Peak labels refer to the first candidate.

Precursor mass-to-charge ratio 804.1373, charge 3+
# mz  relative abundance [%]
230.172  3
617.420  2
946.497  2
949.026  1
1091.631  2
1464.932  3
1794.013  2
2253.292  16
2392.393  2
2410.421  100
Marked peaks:
230.172	cleaved tag
617.420	y3
946.497	b7
1464.932	y8
1794.013	b12
Sequences that fit:
* (tmt)-SVVNMADVIYK(tmt)DQLK(tmt) (tentative, 60%)
* something unlisted (tentative, 40%)
Neutral mass: 2409.390 Da

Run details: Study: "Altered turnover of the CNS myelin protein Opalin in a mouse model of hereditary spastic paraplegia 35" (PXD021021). Biological source: Mus musculus. Protein cleavage by trypsin. The peptides were measured on LTQ Orbitrap Velos. These are deconvoluted peaks, so an ion of higher charge, the precursor included, can appear at its 1+ m/z.